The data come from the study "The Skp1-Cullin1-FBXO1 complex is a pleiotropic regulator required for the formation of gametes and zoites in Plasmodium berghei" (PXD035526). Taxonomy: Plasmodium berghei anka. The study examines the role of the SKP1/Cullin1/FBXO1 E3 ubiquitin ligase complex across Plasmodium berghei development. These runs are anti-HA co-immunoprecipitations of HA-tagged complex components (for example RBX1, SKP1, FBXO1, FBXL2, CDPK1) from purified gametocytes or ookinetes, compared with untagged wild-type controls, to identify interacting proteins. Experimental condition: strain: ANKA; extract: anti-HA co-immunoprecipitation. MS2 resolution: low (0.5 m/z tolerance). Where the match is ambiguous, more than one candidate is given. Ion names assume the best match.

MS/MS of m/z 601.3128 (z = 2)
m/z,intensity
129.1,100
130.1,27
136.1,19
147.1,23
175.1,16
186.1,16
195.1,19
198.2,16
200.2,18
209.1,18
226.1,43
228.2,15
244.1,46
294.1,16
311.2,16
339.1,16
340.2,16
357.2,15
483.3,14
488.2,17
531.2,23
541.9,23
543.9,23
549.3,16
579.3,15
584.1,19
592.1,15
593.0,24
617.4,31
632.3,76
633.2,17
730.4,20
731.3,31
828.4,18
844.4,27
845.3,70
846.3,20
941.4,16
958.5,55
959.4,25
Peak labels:
129.1 y1-H2O
147.1 y1
226.1 b2-H2O
244.1 b2
339.1 b3-H2O
340.2 b3-NH3
357.2 b3
592.1 precursor-H2O^2
617.4 y5
731.3 y6
828.4 b7
845.3 y7
846.3 y7 isotope
941.4 y8-NH3
958.5 y8
959.4 y8 isotope
First choice: ENINNKN(deam)NIK
ID confidence: 0.50
Runners-up: ENIN(deam)NKNNIK (prob. 0.20); ENINN(deam)KNNIK (prob. 0.15); ENINNKNN(deam)IK (prob. 0.15)
Precursor neutral mass: 1200.611 Da